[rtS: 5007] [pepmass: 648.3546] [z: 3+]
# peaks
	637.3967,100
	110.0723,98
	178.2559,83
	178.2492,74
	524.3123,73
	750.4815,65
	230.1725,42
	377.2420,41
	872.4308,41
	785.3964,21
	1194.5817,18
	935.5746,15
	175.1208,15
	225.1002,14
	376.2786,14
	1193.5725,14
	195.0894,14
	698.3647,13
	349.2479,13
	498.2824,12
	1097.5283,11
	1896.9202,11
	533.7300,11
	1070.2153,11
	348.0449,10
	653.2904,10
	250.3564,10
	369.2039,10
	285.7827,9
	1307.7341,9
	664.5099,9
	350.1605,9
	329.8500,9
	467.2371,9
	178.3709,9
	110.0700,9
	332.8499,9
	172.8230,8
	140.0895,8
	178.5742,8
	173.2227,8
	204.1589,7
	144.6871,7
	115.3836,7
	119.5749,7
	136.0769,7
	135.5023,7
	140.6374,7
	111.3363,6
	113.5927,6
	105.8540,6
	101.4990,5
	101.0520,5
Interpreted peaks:
175.1208,y_1 +R
498.2824,y_4 +IGH(+15.99)
698.3647,y_6 +AE
785.3964,y_7 +S
872.4308,y_8 +S
1193.5725,y_11 +PSH
377.2420,b_1 +(+229.16)-F
524.3123,b_2 +F
637.3967,b_3 +L
750.4815,b_4 +I
349.2479,a_1
225.1002,internal SH
110.0723,imm(H)
230.1725,cleaved tag
1194.5817,y_11 isotope
Interpretation: (+229.16)-FFLIPSHSSAEIGH(+15.99)R (0.60)
Neutral mass: 1942.042 Da

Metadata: Taxonomy: Desulfitobacterium hafniense DCB-2. Protease used: trypsin. Setup: Orbitrap Fusion Lumos, HCD.